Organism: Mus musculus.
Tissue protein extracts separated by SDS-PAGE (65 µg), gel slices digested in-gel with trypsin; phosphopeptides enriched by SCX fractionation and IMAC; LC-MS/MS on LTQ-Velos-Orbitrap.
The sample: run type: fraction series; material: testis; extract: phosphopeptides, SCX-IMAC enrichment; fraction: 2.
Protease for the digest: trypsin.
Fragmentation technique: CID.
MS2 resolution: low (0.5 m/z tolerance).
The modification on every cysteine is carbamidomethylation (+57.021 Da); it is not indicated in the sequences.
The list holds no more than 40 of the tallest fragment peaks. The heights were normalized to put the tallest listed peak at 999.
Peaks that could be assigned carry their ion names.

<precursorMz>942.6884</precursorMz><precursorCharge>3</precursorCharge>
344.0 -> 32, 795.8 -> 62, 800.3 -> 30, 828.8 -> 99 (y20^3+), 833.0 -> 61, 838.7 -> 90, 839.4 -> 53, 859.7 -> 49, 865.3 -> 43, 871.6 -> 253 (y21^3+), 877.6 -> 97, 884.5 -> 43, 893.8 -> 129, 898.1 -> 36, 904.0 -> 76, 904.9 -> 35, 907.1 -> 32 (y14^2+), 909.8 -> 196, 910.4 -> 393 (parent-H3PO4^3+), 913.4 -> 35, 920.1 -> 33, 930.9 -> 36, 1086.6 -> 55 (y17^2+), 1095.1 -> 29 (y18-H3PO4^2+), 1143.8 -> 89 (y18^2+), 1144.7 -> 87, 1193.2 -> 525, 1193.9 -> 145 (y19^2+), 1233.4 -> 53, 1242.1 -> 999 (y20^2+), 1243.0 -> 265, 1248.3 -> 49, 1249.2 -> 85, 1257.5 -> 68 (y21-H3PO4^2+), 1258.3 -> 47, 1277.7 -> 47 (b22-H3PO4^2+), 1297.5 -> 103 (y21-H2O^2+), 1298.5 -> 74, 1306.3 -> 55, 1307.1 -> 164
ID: TLEPVDTEEDS[Phospho]DAS[Phospho]DEDS[Phospho]LHLLR
Match confidence: 0.65
Alternative assignments: TLEPVDT[Phospho]EEDSDAS[Phospho]DEDS[Phospho]LHLLR [0.05]; TLEPVDT[Phospho]EEDS[Phospho]DASDEDS[Phospho]LHLLR [0.05]; TLEPVDT[Phospho]EEDS[Phospho]DAS[Phospho]DEDSLHLLR [0.05]
Same sequence; the site is what is uncertain.
Source protein: Periodic tryptophan protein 2 homolog (Pwp2, Q8BU03)
Location: 885-907
Neutral mass: 2825.043 Da